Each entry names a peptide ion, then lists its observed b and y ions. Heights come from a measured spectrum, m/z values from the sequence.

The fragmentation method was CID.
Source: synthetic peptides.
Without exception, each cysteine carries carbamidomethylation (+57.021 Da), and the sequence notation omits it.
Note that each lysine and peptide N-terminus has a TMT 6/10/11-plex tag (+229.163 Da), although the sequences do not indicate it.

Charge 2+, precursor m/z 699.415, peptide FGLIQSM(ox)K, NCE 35
377.239 ... 50 = b1
547.344 ... 100 = b3
660.428 ... 100 = b4
738.402 ... 50 = y4
788.487 ... 100 = b5
851.486 ... 50 = y5
1021.591 ... 50 = y7

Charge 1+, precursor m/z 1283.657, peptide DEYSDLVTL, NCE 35
474.240 ... 4 = b2
637.303 ... 5 = b3
724.335 ... 4 = b4
839.362 ... 69 = b5
952.446 ... 57 = b6
1051.515 ... 100 = b7
1152.562 ... 24 = b8

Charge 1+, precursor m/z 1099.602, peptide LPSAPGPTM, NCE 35
343.254 ... 17 = b1
348.159 ... 5 = y3
405.180 ... 3 = y4
440.307 ... 3 = b2
502.233 ... 85 = y5
527.339 ... 22 = b3
573.270 ... 16 = y6
598.376 ... 100 = b4
695.429 ... 3 = b5
752.450 ... 12 = b6
757.355 ... 81 = y8
950.551 ... 19 = b8

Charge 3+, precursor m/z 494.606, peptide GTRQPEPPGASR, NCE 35
175.119 ... 4 = y1
244.135 ... 2 = y5^2
272.674 ... 22 = b3^2
287.192 ... 9 = b1
292.661 ... 15 = y6^2
336.703 ... 37 = b4^2
385.230 ... 7 = b5^2
388.239 ... 4 = b2
390.210 ... 4 = y4
405.709 ... 4 = y8^2
449.751 ... 100 = b6^2
469.738 ... 4 = y9^2
487.262 ... 7 = y5
498.277 ... 2 = b7^2
544.340 ... 7 = b3
547.789 ... 2 = y10^2
575.314 ... 15 = b9^2
584.315 ... 91 = y6
610.833 ... 28 = b10^2
654.349 ... 30 = b11^2
672.399 ... 22 = b4
810.410 ... 11 = y8
898.494 ... 2 = b6
938.469 ... 2 = y9

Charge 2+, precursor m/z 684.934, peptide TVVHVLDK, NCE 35
331.218 ... 21 = b1
352.231 ... 3 = y4^2
376.276 ... 100 = y1
420.761 ... 2 = y5^2
430.286 ... 40 = b2
439.787 ... 1 = b6^2
491.303 ... 20 = y2
519.829 ... 3 = y7^2
529.355 ... 52 = b3
604.387 ... 66 = y3
666.414 ... 37 = b4
703.455 ... 37 = y4
765.482 ... 33 = b5
840.514 ... 54 = y5
878.566 ... 15 = b6
939.582 ... 27 = y6
993.593 ... 61 = b7
1038.651 ... 11 = y7